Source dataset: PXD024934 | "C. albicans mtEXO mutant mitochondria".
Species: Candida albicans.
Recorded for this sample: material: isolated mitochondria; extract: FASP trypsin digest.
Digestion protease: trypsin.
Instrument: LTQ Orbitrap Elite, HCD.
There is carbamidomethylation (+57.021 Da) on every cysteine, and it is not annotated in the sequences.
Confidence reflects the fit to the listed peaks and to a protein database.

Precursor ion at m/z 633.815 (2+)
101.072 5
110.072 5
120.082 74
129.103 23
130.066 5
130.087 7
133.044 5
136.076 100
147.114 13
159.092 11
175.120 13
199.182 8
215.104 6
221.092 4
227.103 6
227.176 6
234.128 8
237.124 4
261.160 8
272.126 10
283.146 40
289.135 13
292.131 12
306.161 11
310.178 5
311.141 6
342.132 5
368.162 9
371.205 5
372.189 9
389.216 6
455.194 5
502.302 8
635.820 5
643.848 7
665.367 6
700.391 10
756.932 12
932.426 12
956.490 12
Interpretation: FYGAYYLQNK
Est. probability: 99%
Modified residues: none
Monoisotopic mass: 1265.6081 Da
Explained intensity: 68%
Cleavages seen: 7 of 9
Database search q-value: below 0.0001
Protein match: Ergosterol biosynthetic protein 28 (ERG28, Q5AD51)
Protein's organism: Candida albicans
Stretches of unproven order: F1-Y2, A4-Y5
Interpreted peaks: 136.076 -> imm(Y), 120.082 -> imm(F), 283.146 -> a(2), 129.103 -> y(1)-H2O, 147.114 -> y(1), 956.490 -> y(8), 292.131 -> int(YGA), 368.162 -> b(3), 372.189 -> y(3)-NH3, 261.160 -> y(2), 502.302 -> y(4), 130.087 -> y(1)-NH3, 311.141 -> b(2), 665.367 -> y(5), 389.216 -> y(3), 371.205 -> y(3)-H2O, 455.194 -> int(YGAY), 101.072 -> imm(Q), 221.092 -> int(YG)